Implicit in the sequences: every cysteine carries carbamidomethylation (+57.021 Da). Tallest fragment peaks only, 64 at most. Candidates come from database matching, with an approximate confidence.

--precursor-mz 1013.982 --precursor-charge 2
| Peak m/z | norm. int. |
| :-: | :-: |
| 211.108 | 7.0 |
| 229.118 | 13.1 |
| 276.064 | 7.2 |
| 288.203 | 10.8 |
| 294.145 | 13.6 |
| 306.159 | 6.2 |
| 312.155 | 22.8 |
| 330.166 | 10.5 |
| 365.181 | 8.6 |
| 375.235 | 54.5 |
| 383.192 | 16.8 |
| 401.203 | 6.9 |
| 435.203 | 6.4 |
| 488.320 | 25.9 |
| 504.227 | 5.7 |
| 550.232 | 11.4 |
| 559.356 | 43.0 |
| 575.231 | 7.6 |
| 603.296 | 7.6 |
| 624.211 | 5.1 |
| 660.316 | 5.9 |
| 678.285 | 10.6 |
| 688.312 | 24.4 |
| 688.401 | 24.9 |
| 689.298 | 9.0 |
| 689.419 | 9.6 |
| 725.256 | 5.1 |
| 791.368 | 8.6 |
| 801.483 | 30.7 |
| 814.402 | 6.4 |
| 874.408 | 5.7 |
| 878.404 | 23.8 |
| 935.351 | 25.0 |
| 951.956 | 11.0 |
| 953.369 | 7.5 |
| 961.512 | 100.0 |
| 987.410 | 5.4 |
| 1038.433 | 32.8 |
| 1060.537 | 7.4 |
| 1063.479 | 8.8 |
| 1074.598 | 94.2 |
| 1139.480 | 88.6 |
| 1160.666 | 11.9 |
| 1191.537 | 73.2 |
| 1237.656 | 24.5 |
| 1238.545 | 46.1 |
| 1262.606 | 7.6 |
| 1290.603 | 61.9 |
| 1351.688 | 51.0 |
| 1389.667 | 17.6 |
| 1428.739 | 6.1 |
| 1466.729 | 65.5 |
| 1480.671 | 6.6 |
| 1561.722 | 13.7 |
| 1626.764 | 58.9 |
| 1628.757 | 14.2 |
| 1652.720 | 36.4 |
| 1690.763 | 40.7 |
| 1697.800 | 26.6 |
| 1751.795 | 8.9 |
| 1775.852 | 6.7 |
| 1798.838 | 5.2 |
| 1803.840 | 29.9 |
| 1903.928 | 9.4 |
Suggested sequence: EVTACDNYLCLEALSLR (99%)
Chemical formula: C85H139N23O30S2
Theoretical neutral mass: 2025.9500 Da
Share of listed intensity explained: 49%
Bonds covered: 13 of 16
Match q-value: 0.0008
Protein's organism: Nematostella vectensis
Stretches of unproven order: E1-V2, D6-N7, L16-R17
Peaks accounted for: 961.512 y(8), 1074.598 y(9), 1466.729 y(12), 1626.764 y(13), 375.235 y(3), 559.356 y(5), 1652.720 b(14), 801.483 y(7), 1697.800 y(14), 488.320 y(4), 935.351 b(8)-H2O, 688.401 y(6), 1237.656 y(10), 312.155 b(3)-H2O, 383.192 b(4)-H2O, 229.118 b(2), 288.203 y(2), 330.166 b(3), 953.369 b(8), 276.064 internal CD, 211.108 b(2)-H2O, 401.203 b(4), 1798.838 y(15)

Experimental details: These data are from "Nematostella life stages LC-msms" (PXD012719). The sample material stems from Nematostella vectensis. Digestion was done with trypsin. Mass spectrometer used: Q Exactive. Where isotope peaks gave a fragment's charge, it was converted to its singly charged m/z.